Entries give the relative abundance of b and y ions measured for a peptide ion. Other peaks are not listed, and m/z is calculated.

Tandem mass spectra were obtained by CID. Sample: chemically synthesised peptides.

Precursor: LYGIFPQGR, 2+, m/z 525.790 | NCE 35
175.119 30 = y1+
232.140 20 = y2+
277.155 240 = b2+
302.664 10 = y5++
334.176 200 = b3+
360.199 10 = y3+
387.716 40 = y7++
447.260 370 = b4+
457.252 539 = y4+
469.248 120 = y8++
594.329 270 = b5+
604.320 999 = y5+
717.404 80 = y6+
774.426 739 = y7+
819.440 20 = b7+
876.461 10 = b8+
937.489 20 = y8+

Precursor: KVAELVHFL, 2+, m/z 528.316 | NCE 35
228.171 50 = b2+
279.170 370 = y2+
299.208 20 = b3+
389.235 969 = b7++
416.229 410 = y3+
428.250 70 = b4+
462.769 999 = b8++
464.269 30 = y8++
515.298 120 = y4+
541.334 60 = b5+
628.382 130 = y5+
640.403 370 = b6+
757.424 100 = y6+
777.462 749 = b7+
828.461 619 = y7+
924.530 20 = b8+
927.530 470 = y8+

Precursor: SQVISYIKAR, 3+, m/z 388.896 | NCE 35
216.098 120 = b2+
315.166 40 = b3+
369.219 50 = y6++
425.761 260 = y7++
475.295 999 = y8++
737.430 10 = y6+

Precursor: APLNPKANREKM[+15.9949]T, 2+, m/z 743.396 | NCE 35
267.101 54 = y2+
282.181 40 = b3+
395.196 81 = y3+
396.224 324 = b4+
481.780 13 = b9++
497.261 81 = y8++
524.238 40 = y4+
545.787 243 = y9++
546.301 54 = b10++
602.809 621 = y10++
610.349 810 = b11++
621.372 108 = b6+
659.351 338 = y11++
680.340 203 = y5+
683.867 432 = b12++
692.409 203 = b7+
707.877 391 = y12++
794.383 135 = y6+
806.452 40 = b8+
865.420 283 = y7+
962.553 108 = b9+
993.515 81 = y8+
1090.567 999 = y9+
1091.596 810 = b10+
1204.610 216 = y10+
1219.691 81 = b11+
1317.694 40 = y11+

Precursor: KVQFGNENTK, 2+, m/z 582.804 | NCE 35
228.171 219 = b2+
248.160 156 = y2+
337.685 187 = b6++
356.229 187 = b3+
362.203 250 = y3+
459.227 94 = b8++
469.222 94 = y8++
491.246 62 = y4+
503.298 219 = b4+
509.751 156 = b9++
518.757 125 = y9++
560.319 406 = b5+
605.289 94 = y5+
662.310 562 = y6+
674.362 62 = b6+
803.405 187 = b7+
809.379 999 = y7+
917.448 250 = b8+
937.437 718 = y8+
1018.495 312 = b9+
1036.506 937 = y9+

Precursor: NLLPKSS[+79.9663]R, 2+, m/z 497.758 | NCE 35
175.119 100 = y1+
228.134 180 = b2+
279.126 20 = y4++
283.687 40 = b5++
327.652 50 = y5++
341.218 549 = b3+
342.117 100 = y2+
384.194 250 = y6++
410.702 70 = b7++
429.149 40 = y3+
438.271 50 = b4+
440.736 400 = y7++
557.244 100 = y4+
566.366 50 = b5+
653.398 30 = b6+
654.297 999 = y5+
767.381 160 = y6+
820.396 30 = b7+

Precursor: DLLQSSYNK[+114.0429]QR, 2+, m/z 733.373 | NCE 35
229.118 130 = b2+
303.178 100 = y2+
342.202 170 = b3+
411.714 10 = y5++
470.261 70 = b4+
498.746 40 = y7++
545.315 330 = y3+
557.293 100 = b5+
562.776 180 = y8++
619.318 509 = y9++
644.325 40 = b6+
659.358 390 = y4+
675.860 390 = y10++
807.388 30 = b7+
822.422 390 = y5+
909.454 500 = y6+
921.431 30 = b8+
996.486 999 = y7+
1124.544 290 = y8+
1163.569 70 = b9+
1237.628 30 = y9+
1291.628 70 = b10+

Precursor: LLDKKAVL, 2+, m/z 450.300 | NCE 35
132.102 30 = y1+
227.175 340 = b2+
231.170 60 = y2+
279.702 30 = y5++
335.218 20 = b6++
337.216 200 = y6++
342.202 150 = b3+
384.753 549 = b7++
393.758 679 = y7++
430.302 100 = y4+
470.297 20 = b4+
558.397 260 = y5+
598.392 60 = b5+
669.429 110 = b6+
673.424 999 = y6+
768.498 220 = b7+
786.508 140 = y7+

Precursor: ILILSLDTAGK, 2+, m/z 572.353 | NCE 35
204.134 30 = y2+
227.175 360 = b2+
275.171 10 = y3+
340.259 320 = b3+
376.219 50 = y4+
453.344 240 = b4+
459.269 150 = y9++
491.246 150 = y5+
515.811 30 = y10++
540.376 110 = b5+
604.330 180 = y6+
653.460 60 = b6+
691.362 689 = y7+
768.487 50 = b7+
804.446 609 = y8+
917.530 999 = y9+
940.571 30 = b9+
997.593 20 = b10+
1030.614 30 = y10+

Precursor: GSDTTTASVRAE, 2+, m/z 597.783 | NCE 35
219.098 170 = y2+
260.088 20 = b3+
316.672 20 = y6++
361.135 170 = b4+
375.199 739 = y3+
417.719 20 = y8++
462.183 170 = b5+
468.243 30 = y9++
474.267 360 = y4+
488.738 80 = b10++
524.257 220 = b11++
525.757 150 = y10++
561.299 999 = y5+
563.231 250 = b6+
569.273 70 = y11++
632.336 569 = y6+
634.268 310 = b7+
721.300 130 = b8+
733.384 649 = y7+
820.368 220 = b9+
834.432 330 = y8+
935.479 90 = y9+
976.469 519 = b10+
1047.506 160 = b11+
1050.506 30 = y10+

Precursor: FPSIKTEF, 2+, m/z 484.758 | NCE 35
166.086 120 = y1+
245.128 240 = b2+
262.639 60 = y4++
295.129 10 = y2+
319.181 30 = y5++
332.160 30 = b3+
337.697 20 = b6++
362.697 20 = y6++
396.177 10 = y3+
402.219 170 = b7++
411.224 999 = y7++
445.245 30 = b4+
524.271 100 = y4+
573.340 30 = b5+
637.356 60 = y5+
674.387 20 = b6+
724.388 509 = y6+
803.430 160 = b7+
821.440 110 = y7+

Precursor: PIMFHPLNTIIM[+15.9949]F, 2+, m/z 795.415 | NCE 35
313.122 330 = y2+
342.185 30 = b3+
362.186 30 = b6++
426.206 290 = y3+
475.749 40 = b8++
489.253 30 = b4+
526.273 70 = b9++
539.290 60 = y4+
551.292 10 = y9++
582.815 190 = b10++
624.826 10 = y10++
626.312 310 = b5+
639.357 360 = b11++
640.337 80 = y5+
690.346 100 = y11++
712.875 639 = b12++
723.365 40 = b6+
746.888 70 = y12++
754.380 100 = y6+
836.449 130 = b7+
867.464 30 = y7+
950.492 170 = b8+
964.517 310 = y8+
1051.539 130 = b9+
1101.576 70 = y9+
1164.623 719 = b10+
1248.645 40 = y10+
1277.708 999 = b11+
1379.685 80 = y11+